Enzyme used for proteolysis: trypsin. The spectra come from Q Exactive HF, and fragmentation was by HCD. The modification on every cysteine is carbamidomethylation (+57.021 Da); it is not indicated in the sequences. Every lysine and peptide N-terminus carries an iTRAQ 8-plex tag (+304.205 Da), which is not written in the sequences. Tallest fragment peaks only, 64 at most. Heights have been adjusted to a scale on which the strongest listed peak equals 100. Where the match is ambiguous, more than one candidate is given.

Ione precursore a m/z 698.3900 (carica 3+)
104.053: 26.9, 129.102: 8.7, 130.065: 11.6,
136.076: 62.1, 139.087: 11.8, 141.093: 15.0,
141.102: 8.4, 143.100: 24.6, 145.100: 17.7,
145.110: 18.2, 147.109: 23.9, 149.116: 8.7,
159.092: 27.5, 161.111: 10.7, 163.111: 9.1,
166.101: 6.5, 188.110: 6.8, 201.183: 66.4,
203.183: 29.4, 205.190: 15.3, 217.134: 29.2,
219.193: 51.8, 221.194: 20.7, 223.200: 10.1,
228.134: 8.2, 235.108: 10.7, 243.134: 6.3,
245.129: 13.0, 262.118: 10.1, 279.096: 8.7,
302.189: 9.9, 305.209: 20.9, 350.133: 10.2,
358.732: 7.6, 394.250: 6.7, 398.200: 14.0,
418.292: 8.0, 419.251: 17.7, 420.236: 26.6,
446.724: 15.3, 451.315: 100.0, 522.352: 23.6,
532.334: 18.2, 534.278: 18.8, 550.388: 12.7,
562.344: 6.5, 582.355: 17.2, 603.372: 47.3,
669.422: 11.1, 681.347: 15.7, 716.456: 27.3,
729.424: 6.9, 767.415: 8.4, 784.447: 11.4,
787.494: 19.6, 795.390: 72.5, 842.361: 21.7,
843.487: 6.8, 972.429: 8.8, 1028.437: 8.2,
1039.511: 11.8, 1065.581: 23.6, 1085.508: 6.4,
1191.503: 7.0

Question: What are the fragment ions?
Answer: 451.32 y1; 522.35 y2; 669.42 y3; 784.45 y4; 419.25 b1; 532.33 b2; 603.37 b3; 716.46 b4; 787.49 b5; 1065.58 b7; 767.42 y4-17; 350.13 AYD internal; 104.05 imm M; 136.08 imm Y; 305.21 whole tag

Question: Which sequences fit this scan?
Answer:
- NLAIAYDMIDFAK: very high
Probably mixed in: DNFNPFVINFMK, 3+, precursor 698.72. Ions: 534.28 b2; 582.36 y2; 681.35 b3; 729.42 y3; 795.39 b4; 1039.51 b6